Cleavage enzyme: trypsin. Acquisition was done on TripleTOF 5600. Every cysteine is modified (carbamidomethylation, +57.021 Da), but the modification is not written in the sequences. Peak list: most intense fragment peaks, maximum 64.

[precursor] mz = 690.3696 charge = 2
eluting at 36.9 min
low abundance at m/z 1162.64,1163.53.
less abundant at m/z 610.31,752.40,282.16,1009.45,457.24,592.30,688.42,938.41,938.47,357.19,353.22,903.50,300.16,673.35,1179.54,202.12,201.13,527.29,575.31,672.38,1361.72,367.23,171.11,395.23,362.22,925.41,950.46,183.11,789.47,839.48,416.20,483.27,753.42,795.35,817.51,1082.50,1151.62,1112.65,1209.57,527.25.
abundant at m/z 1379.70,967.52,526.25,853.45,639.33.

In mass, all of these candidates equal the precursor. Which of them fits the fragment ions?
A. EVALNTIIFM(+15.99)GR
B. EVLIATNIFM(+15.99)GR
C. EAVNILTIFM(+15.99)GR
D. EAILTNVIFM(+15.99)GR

Answer: A

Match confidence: 99%
Ion assignments: a2 (201.13), b3 (300.16), b4-H2O (395.23), y4 (526.25), b5 (527.29), b6-H2O (610.31), y5 (639.33), y6-CH4SO (688.42), y6 (752.40), y7-CH4SO (789.47), y7 (853.45), y8 (967.52), y10 (1151.62)